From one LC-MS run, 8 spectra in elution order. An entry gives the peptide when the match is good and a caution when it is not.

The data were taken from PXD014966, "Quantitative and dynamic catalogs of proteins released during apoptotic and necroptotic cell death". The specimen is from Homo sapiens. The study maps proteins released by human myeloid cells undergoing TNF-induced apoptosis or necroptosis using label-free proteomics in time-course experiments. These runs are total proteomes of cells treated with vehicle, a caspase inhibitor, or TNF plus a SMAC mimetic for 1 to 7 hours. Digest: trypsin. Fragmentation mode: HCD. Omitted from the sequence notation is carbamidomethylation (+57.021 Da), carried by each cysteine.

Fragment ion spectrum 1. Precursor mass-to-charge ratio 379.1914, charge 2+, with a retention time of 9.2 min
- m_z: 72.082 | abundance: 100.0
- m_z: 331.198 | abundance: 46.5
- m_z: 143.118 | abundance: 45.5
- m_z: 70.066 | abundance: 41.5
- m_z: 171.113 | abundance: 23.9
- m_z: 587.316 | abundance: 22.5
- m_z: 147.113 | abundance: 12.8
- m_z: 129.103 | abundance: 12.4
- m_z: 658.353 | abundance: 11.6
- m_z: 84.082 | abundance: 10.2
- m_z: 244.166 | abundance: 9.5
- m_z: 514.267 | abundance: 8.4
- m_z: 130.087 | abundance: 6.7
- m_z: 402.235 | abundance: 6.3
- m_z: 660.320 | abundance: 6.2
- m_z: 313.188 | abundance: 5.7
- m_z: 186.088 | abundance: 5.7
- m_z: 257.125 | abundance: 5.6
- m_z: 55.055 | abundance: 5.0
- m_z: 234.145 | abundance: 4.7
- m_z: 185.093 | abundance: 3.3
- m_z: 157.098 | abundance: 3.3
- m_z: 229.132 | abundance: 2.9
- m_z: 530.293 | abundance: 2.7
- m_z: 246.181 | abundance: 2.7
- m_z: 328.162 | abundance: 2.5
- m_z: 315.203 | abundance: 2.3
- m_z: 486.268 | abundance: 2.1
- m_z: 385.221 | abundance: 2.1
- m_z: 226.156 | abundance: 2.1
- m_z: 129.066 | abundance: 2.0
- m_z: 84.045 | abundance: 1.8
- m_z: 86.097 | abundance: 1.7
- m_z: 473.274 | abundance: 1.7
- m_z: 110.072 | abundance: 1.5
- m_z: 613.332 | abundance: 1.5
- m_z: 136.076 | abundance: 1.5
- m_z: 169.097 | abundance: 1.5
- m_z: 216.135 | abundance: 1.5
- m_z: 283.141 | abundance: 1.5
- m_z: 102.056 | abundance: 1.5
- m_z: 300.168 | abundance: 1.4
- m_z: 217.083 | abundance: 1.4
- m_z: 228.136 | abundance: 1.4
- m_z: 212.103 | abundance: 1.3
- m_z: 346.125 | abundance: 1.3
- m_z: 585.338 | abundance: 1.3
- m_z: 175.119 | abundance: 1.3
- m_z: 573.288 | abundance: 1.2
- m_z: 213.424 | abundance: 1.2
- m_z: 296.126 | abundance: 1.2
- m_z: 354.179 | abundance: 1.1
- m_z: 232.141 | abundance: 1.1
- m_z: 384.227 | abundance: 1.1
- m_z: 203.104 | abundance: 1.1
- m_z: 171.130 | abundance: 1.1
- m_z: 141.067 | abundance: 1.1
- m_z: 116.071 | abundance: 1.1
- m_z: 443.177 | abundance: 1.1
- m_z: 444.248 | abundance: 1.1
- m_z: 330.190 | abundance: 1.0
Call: PSEEAPK [probable]
Modifications: none
Monoisotopic mass: 756.3654 Da
Measured neutral mass: 756.368 Da
Marked peaks: {"147.113": "y1 +K", "244.166": "y2 +P", "315.203": "y3 +A", "444.248": "y4 +E", "573.288": "y5 +E", "660.320": "y6 +S", "185.093": "b2 +PS", "443.177": "b4 +EE", "129.103": "y1-H2O", "130.087": "y1-NH3", "226.156": "y2-H2O", "296.126": "b3-H2O", "157.098": "a2", "70.066": "imm. P", "84.045": "imm. E-H2O", "84.082": "imm. K-NH3", "102.056": "imm. E"}

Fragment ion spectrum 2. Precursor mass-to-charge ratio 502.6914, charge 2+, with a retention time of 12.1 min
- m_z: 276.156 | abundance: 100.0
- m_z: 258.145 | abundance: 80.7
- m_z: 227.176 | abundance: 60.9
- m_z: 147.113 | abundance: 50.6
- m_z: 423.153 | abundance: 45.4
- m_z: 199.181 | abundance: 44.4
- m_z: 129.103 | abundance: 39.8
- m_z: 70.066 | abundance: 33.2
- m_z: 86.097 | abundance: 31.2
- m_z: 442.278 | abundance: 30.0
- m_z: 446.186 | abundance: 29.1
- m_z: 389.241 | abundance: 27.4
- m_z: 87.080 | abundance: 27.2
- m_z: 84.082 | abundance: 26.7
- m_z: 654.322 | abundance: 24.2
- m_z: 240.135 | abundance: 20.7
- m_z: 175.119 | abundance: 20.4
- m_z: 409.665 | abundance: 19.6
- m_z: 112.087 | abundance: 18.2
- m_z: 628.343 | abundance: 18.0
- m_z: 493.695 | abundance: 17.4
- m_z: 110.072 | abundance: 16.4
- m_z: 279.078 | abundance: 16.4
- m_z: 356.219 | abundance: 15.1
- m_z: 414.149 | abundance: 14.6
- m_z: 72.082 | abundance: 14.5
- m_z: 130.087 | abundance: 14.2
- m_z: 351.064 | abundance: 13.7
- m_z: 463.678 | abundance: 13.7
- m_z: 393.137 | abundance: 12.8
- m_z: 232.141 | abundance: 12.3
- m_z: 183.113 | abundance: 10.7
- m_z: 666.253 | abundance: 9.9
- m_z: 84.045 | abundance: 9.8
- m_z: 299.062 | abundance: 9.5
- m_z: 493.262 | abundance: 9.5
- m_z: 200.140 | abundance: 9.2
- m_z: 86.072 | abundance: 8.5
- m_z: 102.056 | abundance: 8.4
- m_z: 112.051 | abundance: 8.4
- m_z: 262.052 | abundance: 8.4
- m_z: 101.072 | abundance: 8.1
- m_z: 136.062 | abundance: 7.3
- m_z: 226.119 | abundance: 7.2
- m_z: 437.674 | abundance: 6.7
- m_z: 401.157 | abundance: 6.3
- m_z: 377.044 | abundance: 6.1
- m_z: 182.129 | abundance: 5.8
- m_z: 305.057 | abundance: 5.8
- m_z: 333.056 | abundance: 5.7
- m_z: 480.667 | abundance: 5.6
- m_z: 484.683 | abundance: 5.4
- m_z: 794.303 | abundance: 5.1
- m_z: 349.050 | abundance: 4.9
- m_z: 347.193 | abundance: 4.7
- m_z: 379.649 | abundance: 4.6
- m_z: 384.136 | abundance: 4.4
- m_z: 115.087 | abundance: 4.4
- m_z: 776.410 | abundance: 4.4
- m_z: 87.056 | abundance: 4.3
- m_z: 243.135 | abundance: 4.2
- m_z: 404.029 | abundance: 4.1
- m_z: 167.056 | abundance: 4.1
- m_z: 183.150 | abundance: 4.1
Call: ADHGEPIGR with an iron(III) ion in place of three protons (+52.911 Da) (unlocalised) [uncertain]
Measured neutral mass: 1003.368 Da
Marked peaks: {"175.119": "y1 +R", "232.141": "y2 +G", "442.278": "y4 +PI", "628.343": "y6 +GE", "377.044": "b3 +AD(fe)H", "349.050": "a3", "70.066": "imm. P", "84.045": "imm. E-H2O", "86.097": "imm. L/I", "102.056": "imm. E", "110.072": "imm. H", "112.087": "imm. R-NH3"}

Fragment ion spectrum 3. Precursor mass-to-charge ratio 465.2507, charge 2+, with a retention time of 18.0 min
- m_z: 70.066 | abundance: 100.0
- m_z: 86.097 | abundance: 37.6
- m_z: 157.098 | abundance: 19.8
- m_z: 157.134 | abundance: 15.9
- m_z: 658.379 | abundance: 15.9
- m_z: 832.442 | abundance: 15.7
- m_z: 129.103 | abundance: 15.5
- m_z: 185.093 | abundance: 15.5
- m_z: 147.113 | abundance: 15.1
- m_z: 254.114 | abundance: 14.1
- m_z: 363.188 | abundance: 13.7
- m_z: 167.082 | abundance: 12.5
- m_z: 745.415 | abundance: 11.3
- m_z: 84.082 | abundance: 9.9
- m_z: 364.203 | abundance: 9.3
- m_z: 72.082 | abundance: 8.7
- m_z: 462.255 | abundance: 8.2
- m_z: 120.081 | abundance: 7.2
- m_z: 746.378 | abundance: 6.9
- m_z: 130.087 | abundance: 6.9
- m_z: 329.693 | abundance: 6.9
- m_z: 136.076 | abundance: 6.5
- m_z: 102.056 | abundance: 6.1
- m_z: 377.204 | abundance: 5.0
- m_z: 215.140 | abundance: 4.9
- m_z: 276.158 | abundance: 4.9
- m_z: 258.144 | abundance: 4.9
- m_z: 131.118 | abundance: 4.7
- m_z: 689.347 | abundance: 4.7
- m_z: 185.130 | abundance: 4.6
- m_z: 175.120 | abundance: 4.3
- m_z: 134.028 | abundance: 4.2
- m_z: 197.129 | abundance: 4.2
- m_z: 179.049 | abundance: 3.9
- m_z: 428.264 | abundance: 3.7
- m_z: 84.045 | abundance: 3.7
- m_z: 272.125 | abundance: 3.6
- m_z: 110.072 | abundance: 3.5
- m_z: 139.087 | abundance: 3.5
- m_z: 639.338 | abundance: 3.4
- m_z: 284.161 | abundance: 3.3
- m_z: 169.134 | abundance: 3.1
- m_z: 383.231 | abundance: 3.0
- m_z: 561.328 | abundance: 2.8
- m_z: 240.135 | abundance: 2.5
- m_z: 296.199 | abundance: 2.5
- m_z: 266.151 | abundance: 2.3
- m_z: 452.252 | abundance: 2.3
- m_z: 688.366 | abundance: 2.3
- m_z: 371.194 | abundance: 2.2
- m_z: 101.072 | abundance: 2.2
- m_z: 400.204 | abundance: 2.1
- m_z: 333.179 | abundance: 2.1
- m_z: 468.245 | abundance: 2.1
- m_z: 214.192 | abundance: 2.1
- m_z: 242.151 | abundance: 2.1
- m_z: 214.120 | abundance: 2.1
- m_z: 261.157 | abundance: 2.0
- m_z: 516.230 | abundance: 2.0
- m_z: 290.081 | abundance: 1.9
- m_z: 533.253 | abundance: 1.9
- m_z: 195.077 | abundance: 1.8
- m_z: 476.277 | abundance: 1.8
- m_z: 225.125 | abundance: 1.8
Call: PSSPVVSEK [secure]
Modifications: none
Monoisotopic mass: 928.4866 Da
Measured neutral mass: 928.487 Da
Marked peaks: {"147.113": "y1 +K", "276.158": "y2 +E", "363.188": "y3 +S", "462.255": "y4 +V", "561.328": "y5 +V", "658.379": "y6 +P", "329.693": "y6 2+", "745.415": "y7 +S", "832.442": "y8 +S", "185.093": "b2 +PS", "272.125": "b3 +S", "468.245": "b5 +PV", "129.103": "y1-H2O", "130.087": "y1-NH3", "258.144": "y2-H2O", "364.203": "y7-H2O 2+", "167.082": "b2-H2O", "254.114": "b3-H2O", "157.098": "a2", "169.134": "int(PV-CO)", "197.129": "int(PV)", "266.151": "int(SPV-H2O)", "284.161": "int(SPV)", "296.199": "int(PVV)", "371.194": "int(SSPV)", "383.231": "int(SPVV)", "70.066": "imm. P", "72.082": "imm. V", "84.045": "imm. E-H2O", "84.082": "imm. K-NH3", "102.056": "imm. E"}

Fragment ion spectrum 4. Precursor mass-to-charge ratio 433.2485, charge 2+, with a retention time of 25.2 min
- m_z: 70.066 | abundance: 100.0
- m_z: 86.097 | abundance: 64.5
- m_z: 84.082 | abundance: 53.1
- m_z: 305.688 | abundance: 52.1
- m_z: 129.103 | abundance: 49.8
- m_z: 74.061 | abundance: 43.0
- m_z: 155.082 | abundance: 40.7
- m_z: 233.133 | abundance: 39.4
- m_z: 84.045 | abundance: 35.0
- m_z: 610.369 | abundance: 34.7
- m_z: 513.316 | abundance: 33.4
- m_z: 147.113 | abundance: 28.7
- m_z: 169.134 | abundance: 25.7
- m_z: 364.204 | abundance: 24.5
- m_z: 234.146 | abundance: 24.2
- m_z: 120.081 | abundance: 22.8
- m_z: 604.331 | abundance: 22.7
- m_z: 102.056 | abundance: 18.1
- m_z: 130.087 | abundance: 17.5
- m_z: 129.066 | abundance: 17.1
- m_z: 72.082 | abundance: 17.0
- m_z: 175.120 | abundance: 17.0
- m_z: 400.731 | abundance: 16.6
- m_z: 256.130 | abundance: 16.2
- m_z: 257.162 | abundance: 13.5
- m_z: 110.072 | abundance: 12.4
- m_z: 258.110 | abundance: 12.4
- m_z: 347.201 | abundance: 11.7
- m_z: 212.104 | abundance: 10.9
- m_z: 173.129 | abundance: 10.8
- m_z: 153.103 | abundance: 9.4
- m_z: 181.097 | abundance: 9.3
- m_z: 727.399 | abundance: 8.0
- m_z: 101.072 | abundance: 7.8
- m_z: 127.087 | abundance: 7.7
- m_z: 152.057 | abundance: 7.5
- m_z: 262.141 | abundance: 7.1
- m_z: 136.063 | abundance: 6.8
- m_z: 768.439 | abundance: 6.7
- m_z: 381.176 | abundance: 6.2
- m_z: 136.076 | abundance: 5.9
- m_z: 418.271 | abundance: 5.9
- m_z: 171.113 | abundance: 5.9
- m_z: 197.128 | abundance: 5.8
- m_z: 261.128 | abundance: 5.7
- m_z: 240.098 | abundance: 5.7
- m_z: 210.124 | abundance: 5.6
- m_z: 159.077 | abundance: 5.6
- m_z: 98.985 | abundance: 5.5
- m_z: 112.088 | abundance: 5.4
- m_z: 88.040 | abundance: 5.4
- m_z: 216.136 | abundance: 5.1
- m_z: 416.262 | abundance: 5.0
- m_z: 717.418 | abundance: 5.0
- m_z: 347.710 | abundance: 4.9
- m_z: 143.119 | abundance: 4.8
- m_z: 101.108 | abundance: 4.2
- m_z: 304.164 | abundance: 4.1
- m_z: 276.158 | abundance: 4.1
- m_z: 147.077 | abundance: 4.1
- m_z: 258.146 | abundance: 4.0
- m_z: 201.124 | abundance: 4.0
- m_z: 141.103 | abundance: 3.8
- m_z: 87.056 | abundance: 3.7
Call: PGTPPIAGR [secure]
Modifications: none
Monoisotopic mass: 864.4818 Da
Measured neutral mass: 864.482 Da
Marked peaks: {"175.120": "y1 +R", "416.262": "y4 +IAG", "513.316": "y5 +P", "257.162": "y5 2+", "610.369": "y6 +P", "305.688": "y6 2+", "768.439": "y8 +GT", "155.082": "b2 +PG", "256.130": "b3 +T", "127.087": "a2", "70.066": "imm. P", "74.061": "imm. T", "86.097": "imm. L/I", "112.088": "imm. R-NH3"}

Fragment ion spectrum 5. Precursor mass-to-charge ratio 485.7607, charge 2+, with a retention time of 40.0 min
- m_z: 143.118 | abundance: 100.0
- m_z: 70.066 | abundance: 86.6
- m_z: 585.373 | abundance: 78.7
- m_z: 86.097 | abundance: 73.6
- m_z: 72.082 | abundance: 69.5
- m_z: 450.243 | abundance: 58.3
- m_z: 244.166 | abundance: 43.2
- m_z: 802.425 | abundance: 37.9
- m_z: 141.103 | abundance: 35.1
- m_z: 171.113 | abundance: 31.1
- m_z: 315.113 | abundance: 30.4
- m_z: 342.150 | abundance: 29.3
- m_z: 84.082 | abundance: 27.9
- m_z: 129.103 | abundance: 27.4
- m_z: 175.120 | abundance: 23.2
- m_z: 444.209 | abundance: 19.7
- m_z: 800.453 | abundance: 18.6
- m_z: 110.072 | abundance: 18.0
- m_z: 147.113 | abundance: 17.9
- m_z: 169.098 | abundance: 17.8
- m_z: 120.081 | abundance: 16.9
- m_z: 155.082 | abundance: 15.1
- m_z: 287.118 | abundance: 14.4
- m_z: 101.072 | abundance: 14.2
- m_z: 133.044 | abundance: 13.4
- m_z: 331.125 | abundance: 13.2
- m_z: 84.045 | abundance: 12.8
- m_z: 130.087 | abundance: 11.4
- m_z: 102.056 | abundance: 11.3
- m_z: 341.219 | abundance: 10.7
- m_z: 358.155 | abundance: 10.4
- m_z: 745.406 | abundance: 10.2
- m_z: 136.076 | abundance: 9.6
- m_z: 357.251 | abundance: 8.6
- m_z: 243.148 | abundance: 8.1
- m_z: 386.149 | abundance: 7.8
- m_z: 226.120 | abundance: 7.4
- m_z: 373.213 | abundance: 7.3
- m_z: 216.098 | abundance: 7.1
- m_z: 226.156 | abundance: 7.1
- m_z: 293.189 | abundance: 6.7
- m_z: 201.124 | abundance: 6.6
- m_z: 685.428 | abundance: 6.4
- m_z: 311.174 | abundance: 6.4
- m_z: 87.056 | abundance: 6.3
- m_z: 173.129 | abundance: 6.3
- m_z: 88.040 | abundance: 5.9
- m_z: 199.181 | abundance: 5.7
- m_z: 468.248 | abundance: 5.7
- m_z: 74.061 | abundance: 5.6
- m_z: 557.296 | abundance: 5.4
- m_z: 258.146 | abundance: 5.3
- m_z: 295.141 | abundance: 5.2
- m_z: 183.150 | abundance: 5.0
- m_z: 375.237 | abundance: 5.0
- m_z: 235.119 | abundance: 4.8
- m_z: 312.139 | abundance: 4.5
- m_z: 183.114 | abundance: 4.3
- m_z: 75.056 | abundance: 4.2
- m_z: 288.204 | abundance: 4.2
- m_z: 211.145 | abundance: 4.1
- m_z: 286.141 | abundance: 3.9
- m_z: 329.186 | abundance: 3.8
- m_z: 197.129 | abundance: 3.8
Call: APGCPLSIR [secure]
Modifications: only the fixed ones
Monoisotopic mass: 969.5066 Da
Measured neutral mass: 969.507 Da
Peptide ends: one end was not made by the enzyme
Marked peaks: {"175.120": "y1 +R", "288.204": "y2 +I", "375.237": "y3 +S", "585.373": "y5 +PL", "293.189": "y5 2+", "745.406": "y6 +C", "802.425": "y7 +G", "450.243": "y8 2+ +P", "169.098": "b2 +AP", "226.120": "b3 +G", "386.149": "b4 +C", "141.103": "a2", "358.155": "a4", "315.113": "int(PGC)", "70.066": "imm. P", "86.097": "imm. L/I", "133.044": "imm. C(cam)"}

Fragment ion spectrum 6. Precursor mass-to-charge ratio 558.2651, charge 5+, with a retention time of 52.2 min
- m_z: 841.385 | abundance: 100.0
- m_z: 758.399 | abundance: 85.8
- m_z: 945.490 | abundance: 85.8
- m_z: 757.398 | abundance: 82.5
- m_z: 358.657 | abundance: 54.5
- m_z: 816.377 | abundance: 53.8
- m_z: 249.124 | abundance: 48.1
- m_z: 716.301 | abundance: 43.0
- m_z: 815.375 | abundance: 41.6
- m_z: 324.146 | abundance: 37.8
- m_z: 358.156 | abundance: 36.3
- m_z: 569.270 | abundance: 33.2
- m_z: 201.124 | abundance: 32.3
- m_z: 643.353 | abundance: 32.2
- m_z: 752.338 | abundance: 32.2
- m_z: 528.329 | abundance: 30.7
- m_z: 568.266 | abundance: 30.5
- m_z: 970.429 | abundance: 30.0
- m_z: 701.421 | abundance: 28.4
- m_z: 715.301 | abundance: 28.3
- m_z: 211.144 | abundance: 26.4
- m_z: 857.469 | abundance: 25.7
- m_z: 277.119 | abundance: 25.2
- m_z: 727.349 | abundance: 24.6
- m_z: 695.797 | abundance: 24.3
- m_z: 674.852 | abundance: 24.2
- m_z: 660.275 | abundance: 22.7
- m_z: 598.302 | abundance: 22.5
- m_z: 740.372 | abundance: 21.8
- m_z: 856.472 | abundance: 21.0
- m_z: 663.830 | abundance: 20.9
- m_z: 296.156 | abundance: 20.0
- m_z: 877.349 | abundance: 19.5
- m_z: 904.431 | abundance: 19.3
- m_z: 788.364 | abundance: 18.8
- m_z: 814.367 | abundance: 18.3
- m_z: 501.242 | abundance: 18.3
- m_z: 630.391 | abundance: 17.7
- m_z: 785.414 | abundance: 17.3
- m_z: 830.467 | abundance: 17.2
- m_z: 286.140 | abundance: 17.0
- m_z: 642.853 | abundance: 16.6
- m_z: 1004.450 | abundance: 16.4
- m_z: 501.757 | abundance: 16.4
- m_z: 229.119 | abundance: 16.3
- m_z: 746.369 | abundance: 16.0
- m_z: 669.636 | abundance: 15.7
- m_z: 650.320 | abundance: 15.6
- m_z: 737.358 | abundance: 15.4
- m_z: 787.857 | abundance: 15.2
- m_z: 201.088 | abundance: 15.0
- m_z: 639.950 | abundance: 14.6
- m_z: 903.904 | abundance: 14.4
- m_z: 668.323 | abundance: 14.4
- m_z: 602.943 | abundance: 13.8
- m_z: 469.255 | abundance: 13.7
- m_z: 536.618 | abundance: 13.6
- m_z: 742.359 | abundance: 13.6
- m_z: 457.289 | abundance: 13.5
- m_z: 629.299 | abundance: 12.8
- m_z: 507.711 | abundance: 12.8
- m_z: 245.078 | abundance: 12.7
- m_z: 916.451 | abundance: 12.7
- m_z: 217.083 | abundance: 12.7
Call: PLPSEGSLAEADHTAHEEMEAHTTVK [favoured]
Measured neutral mass: 2786.289 Da
Marked peaks: {"785.414": "y7", "916.451": "y8 +M", "742.359": "y13 2+", "903.904": "y16 2+ +ADH", "602.943": "y16 3+", "669.636": "y18 3+ +AE", "211.144": "b2 +PL", "668.323": "b7", "814.367": "b23 3+", "650.320": "b7-H2O"}

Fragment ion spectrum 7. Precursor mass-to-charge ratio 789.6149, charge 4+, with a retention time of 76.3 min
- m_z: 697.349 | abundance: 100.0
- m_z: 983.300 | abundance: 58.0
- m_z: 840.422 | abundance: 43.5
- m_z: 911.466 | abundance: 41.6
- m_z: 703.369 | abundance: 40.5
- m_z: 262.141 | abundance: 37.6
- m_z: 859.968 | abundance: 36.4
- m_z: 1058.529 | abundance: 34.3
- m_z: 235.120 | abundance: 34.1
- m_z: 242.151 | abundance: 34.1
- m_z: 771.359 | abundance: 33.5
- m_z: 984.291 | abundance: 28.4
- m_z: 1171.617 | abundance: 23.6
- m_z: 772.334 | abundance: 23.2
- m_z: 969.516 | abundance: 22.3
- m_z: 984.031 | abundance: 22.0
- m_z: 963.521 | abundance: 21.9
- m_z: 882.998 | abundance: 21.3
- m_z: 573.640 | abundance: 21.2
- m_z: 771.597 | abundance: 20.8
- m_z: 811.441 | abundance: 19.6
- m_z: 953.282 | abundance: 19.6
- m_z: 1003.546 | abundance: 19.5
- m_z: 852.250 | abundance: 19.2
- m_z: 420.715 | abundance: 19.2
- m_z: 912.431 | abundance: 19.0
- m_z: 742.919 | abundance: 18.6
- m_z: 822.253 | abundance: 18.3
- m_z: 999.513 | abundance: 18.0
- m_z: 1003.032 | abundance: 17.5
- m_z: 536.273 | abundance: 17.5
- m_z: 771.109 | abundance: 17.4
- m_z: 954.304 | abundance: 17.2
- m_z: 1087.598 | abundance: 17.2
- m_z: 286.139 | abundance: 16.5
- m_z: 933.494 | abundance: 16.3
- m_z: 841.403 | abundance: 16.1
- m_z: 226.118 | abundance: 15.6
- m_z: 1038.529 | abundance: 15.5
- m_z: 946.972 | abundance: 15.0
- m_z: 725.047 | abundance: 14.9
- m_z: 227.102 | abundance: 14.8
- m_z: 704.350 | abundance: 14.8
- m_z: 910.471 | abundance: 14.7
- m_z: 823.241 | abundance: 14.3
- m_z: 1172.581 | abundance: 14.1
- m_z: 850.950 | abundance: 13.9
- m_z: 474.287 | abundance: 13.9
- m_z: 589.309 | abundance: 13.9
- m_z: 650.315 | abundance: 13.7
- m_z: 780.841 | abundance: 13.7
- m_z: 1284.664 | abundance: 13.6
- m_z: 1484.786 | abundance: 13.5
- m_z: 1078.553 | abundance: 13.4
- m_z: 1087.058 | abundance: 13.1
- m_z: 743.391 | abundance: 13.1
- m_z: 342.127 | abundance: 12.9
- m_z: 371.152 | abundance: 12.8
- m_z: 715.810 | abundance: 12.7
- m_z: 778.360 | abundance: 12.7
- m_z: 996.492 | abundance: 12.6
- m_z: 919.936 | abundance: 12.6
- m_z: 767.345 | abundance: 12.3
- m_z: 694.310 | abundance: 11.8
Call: LQESPEDMPAGQTPHTVILFAHNDLVDK and an iron(III) ion in place of three protons (+52.911 Da), position not fixed by the fragments [probable]
Measured neutral mass: 3154.430 Da
Marked peaks: {"262.141": "y2 +DK", "474.287": "y4 +LV", "589.309": "y5 +D", "703.369": "y6 +N", "840.422": "y7 +H", "420.715": "y7 2+", "911.466": "y8 +A", "1058.529": "y9 +F", "1171.617": "y10 +L", "1484.786": "y13 +TVI", "742.919": "y13 2+", "811.441": "y14 2+ +H", "859.968": "y15 2+ +P", "573.640": "y15 3+", "910.471": "y16 2+ +T", "1003.032": "y18 2+ +GQ", "1038.529": "y19 2+ +A", "1087.058": "y20 2+ +P", "725.047": "y20 3+", "242.151": "b2 +LQ", "852.250": "b7", "983.300": "b8 +M", "850.950": "y15-H2O 2+", "1078.553": "y20-NH3 2+", "226.118": "int(PAG)", "227.102": "int(PE)", "235.120": "int(PH)"}

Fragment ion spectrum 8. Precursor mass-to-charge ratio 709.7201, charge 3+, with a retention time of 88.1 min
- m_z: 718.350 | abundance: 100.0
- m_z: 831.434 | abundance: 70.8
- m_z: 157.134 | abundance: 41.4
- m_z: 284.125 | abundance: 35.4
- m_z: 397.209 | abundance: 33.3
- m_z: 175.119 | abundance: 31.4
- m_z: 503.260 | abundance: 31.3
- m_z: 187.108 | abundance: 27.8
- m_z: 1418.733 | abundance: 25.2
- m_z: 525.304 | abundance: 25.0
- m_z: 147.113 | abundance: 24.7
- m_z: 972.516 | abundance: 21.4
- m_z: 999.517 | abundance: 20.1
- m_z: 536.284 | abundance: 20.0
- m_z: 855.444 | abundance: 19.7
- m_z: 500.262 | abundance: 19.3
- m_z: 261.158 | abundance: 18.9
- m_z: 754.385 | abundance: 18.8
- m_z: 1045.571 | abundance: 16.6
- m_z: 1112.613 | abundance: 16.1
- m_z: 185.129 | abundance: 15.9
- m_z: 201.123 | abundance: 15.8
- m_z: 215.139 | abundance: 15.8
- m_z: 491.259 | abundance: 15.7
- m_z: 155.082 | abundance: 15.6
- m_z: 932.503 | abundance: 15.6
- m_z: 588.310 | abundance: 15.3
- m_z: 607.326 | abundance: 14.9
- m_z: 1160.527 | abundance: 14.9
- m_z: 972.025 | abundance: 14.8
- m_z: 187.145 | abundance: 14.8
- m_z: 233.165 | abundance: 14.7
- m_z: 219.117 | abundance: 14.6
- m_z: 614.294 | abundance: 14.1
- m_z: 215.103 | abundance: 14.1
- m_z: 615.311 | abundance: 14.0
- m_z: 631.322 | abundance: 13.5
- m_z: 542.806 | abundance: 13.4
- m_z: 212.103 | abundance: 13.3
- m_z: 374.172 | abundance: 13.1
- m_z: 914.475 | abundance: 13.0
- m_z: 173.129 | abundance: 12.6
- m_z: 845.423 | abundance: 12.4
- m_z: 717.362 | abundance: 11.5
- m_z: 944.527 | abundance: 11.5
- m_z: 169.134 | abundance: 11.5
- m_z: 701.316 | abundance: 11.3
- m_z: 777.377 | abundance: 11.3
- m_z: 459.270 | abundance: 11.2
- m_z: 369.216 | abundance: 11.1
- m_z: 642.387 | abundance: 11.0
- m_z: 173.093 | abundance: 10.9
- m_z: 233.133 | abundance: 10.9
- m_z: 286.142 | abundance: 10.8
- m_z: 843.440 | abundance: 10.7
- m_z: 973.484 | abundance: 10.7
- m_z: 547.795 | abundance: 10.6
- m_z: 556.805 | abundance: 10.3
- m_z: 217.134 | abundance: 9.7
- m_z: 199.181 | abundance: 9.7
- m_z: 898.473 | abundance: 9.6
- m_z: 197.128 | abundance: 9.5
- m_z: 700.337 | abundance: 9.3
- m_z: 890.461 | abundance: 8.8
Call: ALPGQ(deam)LKPFETLLSQNQGGK [probable]
Modifications: deamidation on Q5
Monoisotopic mass: 2126.1372 Da
Measured neutral mass: 2126.138 Da
Marked peaks: {"147.113": "y1 +K", "261.158": "y3 +GG", "503.260": "y5 +NQ", "631.322": "y6 +Q", "718.350": "y7 +S", "831.434": "y8 +L", "944.527": "y9 +L", "1045.571": "y10 +T", "1418.733": "y13 +PFE", "972.025": "y18 2+", "185.129": "b2 +AL", "187.108": "y2-NH3", "614.294": "y6-NH3", "700.337": "y7-H2O", "701.316": "y7-NH3", "157.134": "a2", "284.125": "int(PGQ(deam))", "374.172": "int(PFE)", "397.209": "int(LPGQ(deam))", "525.304": "int(PGQ(deam)LK)", "588.310": "int(PFETL)"}